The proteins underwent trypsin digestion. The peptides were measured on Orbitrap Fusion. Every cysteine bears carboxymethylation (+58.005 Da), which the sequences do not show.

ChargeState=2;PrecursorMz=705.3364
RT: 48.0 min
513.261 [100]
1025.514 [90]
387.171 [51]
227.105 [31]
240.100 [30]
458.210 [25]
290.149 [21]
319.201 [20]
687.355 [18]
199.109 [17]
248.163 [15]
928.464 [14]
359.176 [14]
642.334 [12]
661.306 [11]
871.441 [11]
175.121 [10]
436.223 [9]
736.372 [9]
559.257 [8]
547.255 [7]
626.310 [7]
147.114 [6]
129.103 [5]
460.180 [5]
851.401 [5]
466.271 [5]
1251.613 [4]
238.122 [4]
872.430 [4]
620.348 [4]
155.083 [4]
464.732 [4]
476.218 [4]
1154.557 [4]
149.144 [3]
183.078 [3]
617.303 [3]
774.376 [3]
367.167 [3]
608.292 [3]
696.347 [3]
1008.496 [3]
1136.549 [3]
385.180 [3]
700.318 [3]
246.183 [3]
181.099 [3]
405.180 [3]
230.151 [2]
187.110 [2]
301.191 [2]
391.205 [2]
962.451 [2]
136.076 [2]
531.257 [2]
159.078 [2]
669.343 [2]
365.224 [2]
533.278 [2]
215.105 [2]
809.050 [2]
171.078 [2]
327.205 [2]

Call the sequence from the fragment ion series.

At charge 2+, a precursor m/z of 705.3364 gives a neutral mass of 1408.658 Da.

y ladder from the C-terminus, baseline water + proton = 19.018:
y1 175.121: +156.103 = R
y2 290.149: +115.028 = D
y3 405.180: +115.031 = D
y4 476.218: +71.038 = A
y5 547.255: +71.037 = A
y6 661.306: +114.051 = N
y7 774.376: +113.070 = L/I
y8 871.441: +97.065 = P
y9 928.464: +57.023 = G
y10 1025.514: +97.050 = P
y11 1154.557: +129.043 = E
y12 1251.613: +97.056 = P
Gap between the last y ion and the whole peptide (MH+): 158.05 = a gap, perhaps A + S, or G + T

b series from the N-terminal end, starting value H+ (1.007):
b2 159.078: +158.071 = a gap, perhaps A + S, or G + T
b4 385.180: +226.102 = a gap, perhaps E + P

Partial sequence: [158.071]PEPGPLNAADDR. I and L are not distinguished.

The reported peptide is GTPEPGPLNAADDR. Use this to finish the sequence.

158.071 Da is GT, whose residues add up to 158.069.
Peptide mass: 1408.658 Da (calculated).

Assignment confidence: confident, 99%
Explained peaks: 513.26 = y10++, 1025.51 = y10, 387.17 = y3-H2O, 227.11 = int PE, 458.21 = y4-H2O, 290.15 = y2, 199.11 = int TP, 928.46 = y9, 661.31 = y6, 871.44 = y8, 175.12 = y1, 436.22 = y8++, 547.26 = y5, 626.31 = y12++, 1251.61 = y12, 238.12 = b3-H2O, 155.08 = int PG, 464.73 = y9++, 476.22 = y4, 1154.56 = y11, 617.30 = y12-H2O++, 774.38 = y7, 367.17 = b4-H2O, 696.35 = parent-H2O++, 1008.50 = y10-NH3, 1136.55 = y11-H2O, 385.18 = b4, 181.10 = int TP-H2O, 405.18 = y3, 159.08 = b2, 365.22 = int PGPL